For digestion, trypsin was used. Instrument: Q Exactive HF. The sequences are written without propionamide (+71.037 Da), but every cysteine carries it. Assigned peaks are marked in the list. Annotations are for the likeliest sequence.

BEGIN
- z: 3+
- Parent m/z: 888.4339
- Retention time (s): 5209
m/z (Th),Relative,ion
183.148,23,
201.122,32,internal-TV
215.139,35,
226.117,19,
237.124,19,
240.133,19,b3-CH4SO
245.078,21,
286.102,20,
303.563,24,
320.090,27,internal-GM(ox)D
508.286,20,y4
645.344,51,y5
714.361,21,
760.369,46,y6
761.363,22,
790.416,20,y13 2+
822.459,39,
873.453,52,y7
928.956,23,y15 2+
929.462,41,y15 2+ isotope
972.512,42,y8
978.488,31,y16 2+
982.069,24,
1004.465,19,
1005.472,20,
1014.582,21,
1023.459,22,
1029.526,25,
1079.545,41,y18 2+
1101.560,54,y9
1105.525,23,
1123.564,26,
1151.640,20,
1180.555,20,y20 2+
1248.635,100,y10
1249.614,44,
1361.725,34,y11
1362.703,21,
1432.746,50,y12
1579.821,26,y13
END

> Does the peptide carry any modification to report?
Yes, it carries oxidation on M3 and deamidation on N18.

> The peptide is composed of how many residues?
Peptide length = 23 residues.

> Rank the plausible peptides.
VGM(ox)DSTTVNYFALFEVIN(deam)HSFVR
Reliability: 99%

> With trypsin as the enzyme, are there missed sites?
None present.

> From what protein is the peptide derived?
Sorting nexin-27 (SNX27, A5PKA5), residues 308 to 330.

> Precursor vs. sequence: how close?
theoretical_mz=888.4319; error=+2.3 ppm.